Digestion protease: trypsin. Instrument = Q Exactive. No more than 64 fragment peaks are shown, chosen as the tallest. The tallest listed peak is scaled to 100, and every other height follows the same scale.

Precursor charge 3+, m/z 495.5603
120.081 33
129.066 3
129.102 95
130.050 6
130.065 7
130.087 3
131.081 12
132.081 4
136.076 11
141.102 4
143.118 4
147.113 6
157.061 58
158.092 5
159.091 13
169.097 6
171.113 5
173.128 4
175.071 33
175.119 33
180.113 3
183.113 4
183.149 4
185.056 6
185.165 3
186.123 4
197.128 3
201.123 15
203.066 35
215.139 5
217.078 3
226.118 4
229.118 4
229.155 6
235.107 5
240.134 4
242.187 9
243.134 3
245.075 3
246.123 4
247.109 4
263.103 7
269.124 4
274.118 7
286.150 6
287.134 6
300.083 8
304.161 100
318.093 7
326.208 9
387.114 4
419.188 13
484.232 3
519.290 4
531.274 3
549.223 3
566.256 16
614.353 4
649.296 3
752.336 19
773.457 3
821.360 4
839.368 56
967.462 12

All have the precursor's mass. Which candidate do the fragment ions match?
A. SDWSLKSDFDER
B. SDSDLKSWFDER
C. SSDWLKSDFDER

Answer B: SDSDLKSWFDER.

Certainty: firm
Interpreted peaks: 120.081 imm(F); 158.092 y1-17; 159.091 imm(W); 175.071 a2; 175.119 y1; 185.056 b2-18; 201.123 int(DL-28); 203.066 b2; 229.118 int(DL); 235.107 int(FD-28); 242.187 int(LK); 245.075 int(DE); 246.123 int(SW-28); 263.103 int(FD); 274.118 int(SW); 286.150 y2-18; 287.134 y2-17; 300.083 int(DSD-18); 304.161 y2; 318.093 int(DSD); 387.114 b4-18; 419.188 y3; 484.232 y7^2; 566.256 y4; 752.336 y5; 821.360 y6-18; 839.368 y6; 967.462 y7